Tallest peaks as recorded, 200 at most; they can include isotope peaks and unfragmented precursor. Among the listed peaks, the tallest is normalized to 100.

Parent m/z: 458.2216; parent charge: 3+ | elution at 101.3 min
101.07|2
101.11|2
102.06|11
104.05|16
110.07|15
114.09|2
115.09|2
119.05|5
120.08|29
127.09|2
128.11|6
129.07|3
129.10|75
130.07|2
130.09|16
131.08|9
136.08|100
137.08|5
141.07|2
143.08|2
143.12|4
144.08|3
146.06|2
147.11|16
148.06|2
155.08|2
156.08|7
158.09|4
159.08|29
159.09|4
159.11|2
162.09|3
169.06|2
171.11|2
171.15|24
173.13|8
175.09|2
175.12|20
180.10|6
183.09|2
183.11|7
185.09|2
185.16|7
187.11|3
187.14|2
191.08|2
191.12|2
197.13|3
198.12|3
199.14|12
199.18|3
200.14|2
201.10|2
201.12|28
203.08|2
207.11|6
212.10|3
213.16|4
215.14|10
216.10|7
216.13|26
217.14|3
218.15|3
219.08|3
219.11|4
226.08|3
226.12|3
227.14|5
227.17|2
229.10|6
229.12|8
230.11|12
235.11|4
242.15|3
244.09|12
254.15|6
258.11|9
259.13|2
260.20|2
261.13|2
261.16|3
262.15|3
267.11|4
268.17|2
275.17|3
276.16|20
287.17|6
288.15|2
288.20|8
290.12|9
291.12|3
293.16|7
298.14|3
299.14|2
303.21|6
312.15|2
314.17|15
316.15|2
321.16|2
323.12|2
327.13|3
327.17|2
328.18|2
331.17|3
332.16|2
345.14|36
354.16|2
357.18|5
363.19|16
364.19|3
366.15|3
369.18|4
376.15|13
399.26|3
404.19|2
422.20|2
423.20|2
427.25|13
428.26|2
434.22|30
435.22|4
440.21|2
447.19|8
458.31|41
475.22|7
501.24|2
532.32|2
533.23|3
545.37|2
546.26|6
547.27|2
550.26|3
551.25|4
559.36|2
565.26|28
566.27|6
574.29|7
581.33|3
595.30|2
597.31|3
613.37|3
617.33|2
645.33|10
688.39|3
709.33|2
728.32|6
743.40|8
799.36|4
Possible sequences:
#1 VVDLM[+15.9949]AYMASKE 99%
Theoretical neutral mass: 1371.6414 Da
Matched intensity: 36%
Observed mass: 1371.643 Da
Ions assigned:
* 101.11 = Imm-K
* 102.06 = Imm-E
* 104.05 = Imm-M
* 130.07 = y2-NH3^2
* 136.08 = Imm-Y
* 137.08 = Imm-Y+i
* 148.06 = y1
* 171.15 = a2
* 199.14 = b2
* 259.13 = y2-NH3
* 276.16 = y2
* 287.17 = int(ASK)
* 290.12 = int(MAS)
* 291.12 = int(MAS)+i
* 314.17 = b3
* 328.18 = int(VDL)
* 332.16 = int(LM[+15.9949]A)
* 363.19 = y3
* 364.19 = y3+i
* 366.15 = int(AYM)
* 376.15 = int(DLM[+15.9949])
* 399.26 = a4
* 427.25 = b4
* 428.26 = b4+i
* 434.22 = y4
* 447.19 = int(DLM[+15.9949]A)
* 475.22 = int(VDLM[+15.9949])
* 565.26 = y5
* 566.27 = y5+i
* 574.29 = b5
* 581.33 = b6-CH4SO
* 617.33 = a6
* 645.33 = b6
* 728.32 = y6
* 799.36 = y7

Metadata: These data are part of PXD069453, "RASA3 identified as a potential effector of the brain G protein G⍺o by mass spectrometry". The origin of the sample is Mus musculus. The study asks whether activated Gαo directly binds effector proteins in the brain. Gαo complexes were immunopurified from mouse brain lysates pretreated with GDP or GTPγS, with control IgG immunoprecipitations as negative controls, in triplicate, and analysed by LC-MS/MS to find proteins enriched with active Gαo. Conditions of this sample: material: whole brain lysate immunoprecipitate; treatment: anti-Gαo IP, GDP; dose: 100 µM nucleotide; extract: gel plug in-gel tryptic digest. Cleaved with trypsin. For these measurements the instrument was Q Exactive Plus.